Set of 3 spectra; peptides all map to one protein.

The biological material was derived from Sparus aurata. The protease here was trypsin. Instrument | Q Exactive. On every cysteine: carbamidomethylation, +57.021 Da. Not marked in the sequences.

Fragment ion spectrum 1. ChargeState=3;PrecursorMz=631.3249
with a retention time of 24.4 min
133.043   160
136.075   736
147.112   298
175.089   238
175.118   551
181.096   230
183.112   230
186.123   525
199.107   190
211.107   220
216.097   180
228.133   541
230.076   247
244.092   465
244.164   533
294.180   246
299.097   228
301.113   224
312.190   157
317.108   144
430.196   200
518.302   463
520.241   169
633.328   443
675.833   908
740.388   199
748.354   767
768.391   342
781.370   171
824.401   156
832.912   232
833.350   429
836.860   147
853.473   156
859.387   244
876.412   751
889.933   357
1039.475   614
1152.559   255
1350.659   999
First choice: INEGKPTLYQDDTNKR
Chance of being right: 99%
Matched peaks: 1350.659 (y11), 675.833 (y11²⁺), 748.354 (y6), 876.412 (y7), 136.075 (immonium Y), 1039.475 (y8), 175.118 (y1), 228.133 (b2), 186.123 (int. GK), 244.092 (int. NE), 518.302 (y4), 633.328 (y5), 889.933 (y15²⁺), 768.391 (y13²⁺), 1152.559 (y9), 294.180 (int. PTL-H2O), 859.387 (y7-NH3), 832.912 (y14²⁺), 181.096 (int. PT-H2O), 301.113 (int. NEG), 211.107 (b2-NH3), 430.196 (y7-NH3²⁺), 740.388 (b7), 199.107 (int. PT), 216.097 (int. TN), 520.241 (y8²⁺), 312.190 (int. PTL), 853.473 (b8), 824.401 (y14-NH3²⁺)

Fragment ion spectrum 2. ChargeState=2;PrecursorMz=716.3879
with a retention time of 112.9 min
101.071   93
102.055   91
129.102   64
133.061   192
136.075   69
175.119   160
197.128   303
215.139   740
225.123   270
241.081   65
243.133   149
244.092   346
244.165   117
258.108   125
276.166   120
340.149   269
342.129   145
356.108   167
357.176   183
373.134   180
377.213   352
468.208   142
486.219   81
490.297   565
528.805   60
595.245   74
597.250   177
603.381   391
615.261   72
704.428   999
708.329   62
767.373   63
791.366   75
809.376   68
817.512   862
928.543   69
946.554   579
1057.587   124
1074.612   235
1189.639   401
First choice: ELDQELTILTTR
Chance of being right: 99%
Matched peaks: 704.428 (y6), 817.512 (y7), 215.139 (a2), 946.554 (y8), 490.297 (y4), 1189.639 (y10), 603.381 (y5), 377.213 (y3), 244.092 (int. DQ), 225.123 (b2-H2O), 340.149 (b3-H2O), 1074.612 (y9), 357.176 (int. LDQ), 373.134 (int. DQE), 597.250 (b5-H2O), 175.119 (y1), 243.133 (b2), 468.208 (b4-H2O), 258.108 (int. QE), 1057.587 (y9-NH3), 276.166 (y2), 101.071 (immonium Q), 102.055 (a1), 486.219 (b4), 615.261 (b5), 928.543 (y8-H2O), 528.805 (y9-H2O²⁺)

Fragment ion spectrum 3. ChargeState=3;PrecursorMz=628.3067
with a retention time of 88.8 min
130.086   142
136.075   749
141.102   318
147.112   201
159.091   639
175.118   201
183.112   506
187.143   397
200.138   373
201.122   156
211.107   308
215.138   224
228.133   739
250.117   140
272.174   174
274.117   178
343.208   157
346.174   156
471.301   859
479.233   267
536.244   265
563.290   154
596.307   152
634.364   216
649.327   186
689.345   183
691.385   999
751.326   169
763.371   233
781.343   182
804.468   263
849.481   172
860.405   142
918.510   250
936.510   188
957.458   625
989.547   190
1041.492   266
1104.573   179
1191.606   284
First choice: LNYDWSDANLGYPARK
Chance of being right: 99%
Matched peaks: 691.385 (y6), 471.301 (y4), 136.075 (immonium Y), 228.133 (b2), 159.091 (immonium W), 200.138 (a2), 211.107 (b2-NH3), 1191.606 (y11), 804.468 (y7), 918.510 (y8), 634.364 (y5), 147.112 (y1), 989.547 (y9), 689.345 (y12²⁺), 1104.573 (y10), 274.117 (int. WS), 596.307 (y11²⁺), 130.086 (y1-NH3)

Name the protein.
Periplakin (PPL, A0A671V0I1).